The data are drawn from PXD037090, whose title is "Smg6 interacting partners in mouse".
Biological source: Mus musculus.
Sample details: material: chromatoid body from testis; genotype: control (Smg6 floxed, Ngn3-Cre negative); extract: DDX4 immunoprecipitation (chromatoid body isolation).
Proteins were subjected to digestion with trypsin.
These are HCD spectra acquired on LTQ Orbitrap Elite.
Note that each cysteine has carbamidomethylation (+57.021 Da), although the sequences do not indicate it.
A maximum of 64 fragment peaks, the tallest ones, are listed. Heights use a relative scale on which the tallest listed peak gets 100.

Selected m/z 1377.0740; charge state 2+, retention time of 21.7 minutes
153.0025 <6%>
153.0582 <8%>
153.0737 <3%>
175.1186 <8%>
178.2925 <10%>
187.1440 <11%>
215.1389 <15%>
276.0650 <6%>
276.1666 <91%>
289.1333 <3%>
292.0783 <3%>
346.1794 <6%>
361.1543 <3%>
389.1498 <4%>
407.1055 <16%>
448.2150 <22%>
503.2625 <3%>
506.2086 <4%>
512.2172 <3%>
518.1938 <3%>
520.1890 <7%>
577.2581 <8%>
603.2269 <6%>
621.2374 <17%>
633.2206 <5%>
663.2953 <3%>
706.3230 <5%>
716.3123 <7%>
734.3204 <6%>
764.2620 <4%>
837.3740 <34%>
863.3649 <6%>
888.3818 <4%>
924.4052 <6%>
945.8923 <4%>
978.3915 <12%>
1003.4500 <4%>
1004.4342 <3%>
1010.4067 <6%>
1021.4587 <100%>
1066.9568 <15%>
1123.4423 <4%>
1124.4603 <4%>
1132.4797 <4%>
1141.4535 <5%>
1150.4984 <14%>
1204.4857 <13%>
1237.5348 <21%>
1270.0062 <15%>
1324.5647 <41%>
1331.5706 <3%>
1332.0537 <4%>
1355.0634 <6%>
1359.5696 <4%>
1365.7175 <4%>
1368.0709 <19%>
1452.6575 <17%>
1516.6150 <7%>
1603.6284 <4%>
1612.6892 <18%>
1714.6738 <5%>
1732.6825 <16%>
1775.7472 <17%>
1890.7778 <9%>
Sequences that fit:
- TLMCDIEDYCKSSEPSPYEGDTR	very high
Modified residues: only the fixed ones
Formula: C113H173N29O45S3
Bond coverage: 19 of 22
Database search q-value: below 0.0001
Protein match: Tudor domain-containing protein 6 (Tdrd6, P61407)
Protein's organism: Mus musculus
Neutral mass: 2752.133 Da
Residues whose order the peaks leave open: T1-L2, P17-Y18, G20-D21
Fragment ions:
153.0025 <6%> [n/a]
153.0582 <8%> [n/a]
153.0737 <3%> [n/a]
175.1186 <8%> [y1]
178.2925 <10%> [n/a]
187.1440 <11%> [a2]
215.1389 <15%> [b2]
276.0650 <6%> [int CD]
276.1666 <91%> [y2]
289.1333 <3%> [int CK]
292.0783 <3%> [int MC]
346.1794 <6%> [b3]
361.1543 <3%> [n/a]
389.1498 <4%> [int CDI]
407.1055 <16%> [int MCD]
448.2150 <22%> [y4]
503.2625 <3%> [n/a]
506.2086 <4%> [b4]
512.2172 <3%> [n/a]
518.1938 <3%> [int CDIE]
520.1890 <7%> [int LMCD]
577.2581 <8%> [y5]
603.2269 <6%> [b5-H2O]
621.2374 <17%> [b5]
633.2206 <5%> [n/a]
663.2953 <3%> [n/a]
706.3230 <5%> [a6]
716.3123 <7%> [b6-H2O]
734.3204 <6%> [b6]
764.2620 <4%> [n/a]
837.3740 <34%> [y7]
863.3649 <6%> [b7]
888.3818 <4%> [y15(2+)]
924.4052 <6%> [y8]
945.8923 <4%> [y16(2+)]
978.3915 <12%> [b8]
1003.4500 <4%> [y9-H2O]
1004.4342 <3%> [y9-NH3]
1010.4067 <6%> [y17(2+)]
1021.4587 <100%> [y9]
1066.9568 <15%> [y18(2+)]
1123.4423 <4%> [b9-H2O]
1124.4603 <4%> [y19(2+)]
1132.4797 <4%> [y10-H2O]
1141.4535 <5%> [b9]
1150.4984 <14%> [y10]
1204.4857 <13%> [y20(2+)]
1237.5348 <21%> [y11]
1270.0062 <15%> [y21(2+)]
1324.5647 <41%> [y12]
1331.5706 <3%> [n/a]
1332.0537 <4%> [n/a]
1355.0634 <6%> [n/a]
1359.5696 <4%> [n/a]
1365.7175 <4%> [n/a]
1368.0709 <19%> [p-H2O(2+)]
1452.6575 <17%> [y13]
1516.6150 <7%> [b12]
1603.6284 <4%> [n/a]
1612.6892 <18%> [y14]
1714.6738 <5%> [b14-H2O]
1732.6825 <16%> [b14]
1775.7472 <17%> [y15]
1890.7778 <9%> [y16]